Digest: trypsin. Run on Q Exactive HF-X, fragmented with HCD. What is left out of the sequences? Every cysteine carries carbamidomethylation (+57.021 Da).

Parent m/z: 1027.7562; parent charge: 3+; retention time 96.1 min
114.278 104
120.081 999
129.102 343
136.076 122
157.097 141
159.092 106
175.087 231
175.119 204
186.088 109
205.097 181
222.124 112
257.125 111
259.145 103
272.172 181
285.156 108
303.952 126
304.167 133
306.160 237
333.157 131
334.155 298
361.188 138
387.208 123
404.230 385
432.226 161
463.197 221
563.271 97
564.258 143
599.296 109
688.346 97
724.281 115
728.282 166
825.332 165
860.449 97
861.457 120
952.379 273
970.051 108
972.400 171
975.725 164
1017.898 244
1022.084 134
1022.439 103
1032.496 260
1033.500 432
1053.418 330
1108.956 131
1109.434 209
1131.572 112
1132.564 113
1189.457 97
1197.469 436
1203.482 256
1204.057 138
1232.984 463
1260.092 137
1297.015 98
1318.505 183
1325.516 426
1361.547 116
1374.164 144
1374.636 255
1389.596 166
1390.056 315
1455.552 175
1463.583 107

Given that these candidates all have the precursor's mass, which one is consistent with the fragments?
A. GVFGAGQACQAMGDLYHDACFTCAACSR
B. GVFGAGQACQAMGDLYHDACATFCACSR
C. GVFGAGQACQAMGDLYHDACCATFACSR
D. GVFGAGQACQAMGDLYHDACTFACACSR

Option A. Matched ions (b and y): 21 for A, 18 for B, 18 for C and 19 for D.

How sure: 0.99
Matched peaks: 120.08 (imm F), 129.10 (a2), 136.08 (imm Y), 157.10 (b2), 175.12 (y1), 186.09 (internal GQ), 205.10 (internal FG), 257.13 (internal AGQ), 304.17 (b3), 333.16 (internal FGAG), 361.19 (b4), 404.23 (a5), 432.23 (b5), 564.26 (y5), 599.30 (b7-H2O), 688.35 (b8), 724.28 (y6), 728.28 (y12 2+), 825.33 (y7), 952.38 (y16 2+), 972.40 (y8), 975.73 (y26 3+), 1017.90 (y17 2+), 1022.08 (precursor-NH3 3+), 1053.42 (y18 2+), 1108.96 (y19-NH3 2+), 1197.47 (y20 2+), 1203.48 (y10), 1232.98 (y21 2+), 1297.02 (y22 2+), 1318.51 (y11), 1325.52 (y23 2+), 1455.55 (y12)